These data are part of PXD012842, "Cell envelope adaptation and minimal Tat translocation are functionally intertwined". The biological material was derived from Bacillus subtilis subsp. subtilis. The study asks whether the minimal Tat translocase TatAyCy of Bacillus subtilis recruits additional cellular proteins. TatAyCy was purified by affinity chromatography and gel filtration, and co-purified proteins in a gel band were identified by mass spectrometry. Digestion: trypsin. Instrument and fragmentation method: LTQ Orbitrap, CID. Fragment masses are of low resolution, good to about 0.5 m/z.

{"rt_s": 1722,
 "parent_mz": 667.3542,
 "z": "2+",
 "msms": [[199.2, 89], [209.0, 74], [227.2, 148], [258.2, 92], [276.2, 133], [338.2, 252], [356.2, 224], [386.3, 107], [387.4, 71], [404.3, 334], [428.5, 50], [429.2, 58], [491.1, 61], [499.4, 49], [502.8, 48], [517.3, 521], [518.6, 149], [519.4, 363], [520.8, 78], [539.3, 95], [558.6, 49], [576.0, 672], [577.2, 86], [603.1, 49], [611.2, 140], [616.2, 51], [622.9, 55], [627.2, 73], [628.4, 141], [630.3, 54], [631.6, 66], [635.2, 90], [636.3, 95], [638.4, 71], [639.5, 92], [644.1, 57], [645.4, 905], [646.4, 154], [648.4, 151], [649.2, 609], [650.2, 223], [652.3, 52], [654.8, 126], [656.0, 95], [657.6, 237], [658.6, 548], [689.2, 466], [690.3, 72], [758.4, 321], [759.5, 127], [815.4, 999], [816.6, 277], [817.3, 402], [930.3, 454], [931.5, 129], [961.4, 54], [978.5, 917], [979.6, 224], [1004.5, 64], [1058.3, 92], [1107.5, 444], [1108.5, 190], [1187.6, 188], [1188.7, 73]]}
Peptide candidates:
1. [Delta:H(2)C(2)]-LSEYGLQLQEK, highly likely
Share of listed intensity explained: 67%
Bond coverage: 9 of 10
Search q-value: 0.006
Taxon: Bacillus subtilis
Precursor neutral mass: 1332.694 Da
Order not shown by the fragments: L1-S2
Identified fragments:
  199.2 a2
  209.0 b2-H2O
  227.2 b2
  276.2 y2
  338.2 b3-H2O
  356.2 b3
  404.3 y3
  491.1 a4
  517.3 y4
  627.2 y5-H2O
  628.4 y5-NH3
  645.4 y5
  646.4 y5 isotope
  658.6 prec-H2O++
  689.2 b6
  690.3 b6 isotope
  758.4 y6
  759.5 y6 isotope
  815.4 y7
  816.6 y7 isotope
  817.3 b7
  930.3 b8
  931.5 b8 isotope
  961.4 y8-NH3
  978.5 y8
  979.6 y8 isotope
  1107.5 y9
  1108.5 y9 isotope
  1187.6 b10
  1188.7 b10 isotope